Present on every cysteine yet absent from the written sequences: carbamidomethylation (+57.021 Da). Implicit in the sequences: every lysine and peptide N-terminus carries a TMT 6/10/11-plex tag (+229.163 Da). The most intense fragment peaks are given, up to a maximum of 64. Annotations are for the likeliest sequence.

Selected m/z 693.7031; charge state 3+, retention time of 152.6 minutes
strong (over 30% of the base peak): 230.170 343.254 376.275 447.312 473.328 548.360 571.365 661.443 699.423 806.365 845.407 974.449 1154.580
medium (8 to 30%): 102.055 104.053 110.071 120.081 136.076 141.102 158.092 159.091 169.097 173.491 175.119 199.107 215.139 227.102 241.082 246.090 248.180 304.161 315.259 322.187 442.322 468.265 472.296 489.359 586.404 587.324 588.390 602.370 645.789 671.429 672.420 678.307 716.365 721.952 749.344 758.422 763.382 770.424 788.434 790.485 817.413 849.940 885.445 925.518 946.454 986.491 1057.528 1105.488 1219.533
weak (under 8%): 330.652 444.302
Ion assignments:
175.119: y1+
322.187: y2+
885.445: y7+
986.491: y8+
1057.528: y9+
1154.580: y10+
343.254: b1+
442.322: b2+
571.365: b3+
699.423: b4+
925.518: b6+
158.092: y1-NH3+
315.259: a1+
671.429: a4+
102.055: E immonium
120.081: F immonium
136.076: Y immonium
230.170: whole tag
Top hit: LVEQPEPATGYTLEFR
Reliability: almost certain
Molecular formula: C92[13C]4H148N21[15N]O29
Share of listed intensity explained: 34%
Backbone bonds with an ion: 10 of 15
Precursor neutral mass: 2078.087 Da
Apparently also in the isolation window: LEDEEEMNAELTAK (3+), giving y1+ 376.275, y2+ 447.312, b2+ 472.296, y3+ 548.360, b3+ 587.324, y4+ 661.443, b4+ 716.365, y5+ 790.485, b5+ 845.407, b6+ 974.449, b7+ 1105.488, b8+ 1219.533

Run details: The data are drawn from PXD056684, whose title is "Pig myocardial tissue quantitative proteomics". The sample under study is from Sus scrofa domesticus. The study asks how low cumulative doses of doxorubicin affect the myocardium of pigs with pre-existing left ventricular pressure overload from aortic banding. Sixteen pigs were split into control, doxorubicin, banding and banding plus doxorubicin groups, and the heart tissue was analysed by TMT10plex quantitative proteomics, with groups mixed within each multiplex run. Recorded for this sample: strain: Large White; material: myocardial tissue. Peptides were produced with trypsin as the protease. Instrument: Orbitrap Fusion, HCD.